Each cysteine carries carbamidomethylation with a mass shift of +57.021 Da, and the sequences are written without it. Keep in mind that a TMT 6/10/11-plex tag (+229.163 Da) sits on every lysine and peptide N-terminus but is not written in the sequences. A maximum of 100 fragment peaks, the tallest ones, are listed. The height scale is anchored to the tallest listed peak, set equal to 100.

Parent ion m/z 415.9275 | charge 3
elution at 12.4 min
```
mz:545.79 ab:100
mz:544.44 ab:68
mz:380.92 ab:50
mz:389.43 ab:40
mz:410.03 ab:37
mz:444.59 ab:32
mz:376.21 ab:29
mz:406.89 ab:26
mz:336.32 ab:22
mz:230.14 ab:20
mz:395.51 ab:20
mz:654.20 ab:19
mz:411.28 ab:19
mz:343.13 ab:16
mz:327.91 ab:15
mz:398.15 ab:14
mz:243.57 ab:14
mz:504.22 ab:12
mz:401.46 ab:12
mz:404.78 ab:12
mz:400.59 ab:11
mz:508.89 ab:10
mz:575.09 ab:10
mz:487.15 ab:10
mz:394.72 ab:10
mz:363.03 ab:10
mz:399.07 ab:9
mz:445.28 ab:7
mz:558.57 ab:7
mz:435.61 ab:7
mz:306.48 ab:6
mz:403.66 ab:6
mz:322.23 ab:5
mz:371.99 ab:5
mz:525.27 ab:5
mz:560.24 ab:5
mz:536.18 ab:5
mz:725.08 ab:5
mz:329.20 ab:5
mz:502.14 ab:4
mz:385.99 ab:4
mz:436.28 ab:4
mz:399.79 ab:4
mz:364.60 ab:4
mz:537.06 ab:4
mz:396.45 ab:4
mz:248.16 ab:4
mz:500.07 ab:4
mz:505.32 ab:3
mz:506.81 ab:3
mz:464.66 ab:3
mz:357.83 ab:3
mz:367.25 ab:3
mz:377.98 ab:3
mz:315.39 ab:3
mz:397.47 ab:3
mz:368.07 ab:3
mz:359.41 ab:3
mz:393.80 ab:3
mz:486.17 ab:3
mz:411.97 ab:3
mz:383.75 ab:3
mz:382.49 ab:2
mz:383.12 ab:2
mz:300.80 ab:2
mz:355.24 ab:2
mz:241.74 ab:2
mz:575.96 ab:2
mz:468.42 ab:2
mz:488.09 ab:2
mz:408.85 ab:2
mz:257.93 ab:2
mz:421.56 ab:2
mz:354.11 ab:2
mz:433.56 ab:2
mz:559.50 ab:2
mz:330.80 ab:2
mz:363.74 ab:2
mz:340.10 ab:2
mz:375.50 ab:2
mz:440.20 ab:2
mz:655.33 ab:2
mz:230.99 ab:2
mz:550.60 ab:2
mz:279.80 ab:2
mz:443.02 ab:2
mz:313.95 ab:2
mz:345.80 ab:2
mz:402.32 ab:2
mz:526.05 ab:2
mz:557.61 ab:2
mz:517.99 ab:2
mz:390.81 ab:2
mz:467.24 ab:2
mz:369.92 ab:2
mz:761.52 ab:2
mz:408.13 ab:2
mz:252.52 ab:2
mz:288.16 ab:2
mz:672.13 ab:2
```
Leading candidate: VRGEAQK
Conf.: probable
Runners-up: n/a
Modifications: only the fixed ones; Monoisotopic mass: 1244.7607 Da; Backbone bonds with an ion: 5 of 6; Protein: Exocyst complex component 6B (Exoc6b, A6H5Z3); Protein positions: 84-90; Species: Mus musculus; Measured neutral mass: 1244.761 Da; Order not fixed by the main ion series: G3-E4
Peak labels: 329.20 is b1, 336.32 is b4^2, 376.21 is y1, 380.92 is y5^2, 410.03 is parent-18^3, 487.15 is y2-17, 488.09 is y2-17 isotope, 504.22 is y2, 505.32 is y2 isotope, 575.09 is y3, 575.96 is y3 isotope

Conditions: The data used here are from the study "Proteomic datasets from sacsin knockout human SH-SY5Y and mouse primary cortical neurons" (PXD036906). Sample from Mus musculus. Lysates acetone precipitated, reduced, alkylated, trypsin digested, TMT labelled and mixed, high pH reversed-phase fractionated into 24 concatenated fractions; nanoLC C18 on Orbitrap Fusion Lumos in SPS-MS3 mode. enzyme=trypsin. Fragmentation mode: CID. Fragment masses are of low resolution, good to about 0.5 m/z.